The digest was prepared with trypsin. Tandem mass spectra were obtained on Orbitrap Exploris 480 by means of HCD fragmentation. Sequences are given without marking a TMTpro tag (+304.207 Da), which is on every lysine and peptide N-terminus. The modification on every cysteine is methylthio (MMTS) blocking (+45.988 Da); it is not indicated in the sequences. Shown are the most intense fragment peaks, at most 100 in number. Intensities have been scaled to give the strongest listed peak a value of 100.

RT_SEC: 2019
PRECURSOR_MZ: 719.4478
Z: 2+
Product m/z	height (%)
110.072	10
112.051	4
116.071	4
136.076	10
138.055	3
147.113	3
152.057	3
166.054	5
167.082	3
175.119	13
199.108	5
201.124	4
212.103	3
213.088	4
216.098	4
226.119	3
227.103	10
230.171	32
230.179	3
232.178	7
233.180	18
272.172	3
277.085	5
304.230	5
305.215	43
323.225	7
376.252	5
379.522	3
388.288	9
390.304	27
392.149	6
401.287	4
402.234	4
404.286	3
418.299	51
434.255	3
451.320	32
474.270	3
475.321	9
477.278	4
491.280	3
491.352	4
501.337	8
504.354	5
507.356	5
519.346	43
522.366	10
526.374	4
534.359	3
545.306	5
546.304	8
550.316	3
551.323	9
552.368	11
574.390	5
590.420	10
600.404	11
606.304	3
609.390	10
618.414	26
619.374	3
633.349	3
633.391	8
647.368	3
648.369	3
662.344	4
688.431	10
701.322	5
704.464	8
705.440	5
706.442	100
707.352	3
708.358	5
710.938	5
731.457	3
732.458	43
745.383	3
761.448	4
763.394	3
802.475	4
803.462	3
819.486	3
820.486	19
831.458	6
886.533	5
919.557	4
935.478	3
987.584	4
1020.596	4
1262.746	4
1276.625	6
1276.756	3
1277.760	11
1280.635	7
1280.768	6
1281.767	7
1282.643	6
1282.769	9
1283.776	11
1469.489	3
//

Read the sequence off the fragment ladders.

Neutral mass 1436.881 Da (precursor m/z 719.4478, 2+).

y-ion series, C-terminus onward, starting at 19.018 (water plus a proton):
y1 451.320: +432.302 = K(+304.21)
y2 552.368: +101.048 = T
y3 609.390: +57.022 = G
y4 706.442: +97.052 = P
y5 820.486: +114.044 = N
y6 919.557: +99.071 = V
y7 1020.596: +101.039 = T
MH+ - last y ion: 417.29 = L/I with the terminal +304.21

b-ion ladder, read starting at the N-terminus, from a single proton (1.007):
b1 418.299: +417.292 = L/I with the terminal +304.21
b2 519.346: +101.047 = T
b3 618.414: +99.068 = V
b4 732.458: +114.044 = N
b6 886.533: +154.075 = a gap consistent with G + P
b7 987.584: +101.051 = T
From the end of the b ladder to the whole peptide (MH+, less water): 432.29 = K(+304.21)

LTVNPGTK, calculated mass 1436.885 Da, is the peptide that was matched. The masses do not tell L from I, so that choice is not read from the ladders.

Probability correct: 0.99
Peak identities: int(TV) 201.124; int(NP) 212.103; whole tag 305.215; a1 390.304; y5-NH3++ 402.234; b1 418.299; y1 451.320; a2 491.352; b2-H2O 501.337; b2 519.346; y2-H2O 534.359; y2 552.368; a3 590.420; b3-H2O 600.404; y3 609.390; b3 618.414; y4-H2O 688.431; a4 704.464; y4 706.442; prec-NH3++ 710.938; b4 732.458; y5-H2O 802.475; y5-NH3 803.462; y5 820.486; b6 886.533; y6 919.557; b7 987.584; y7 1020.596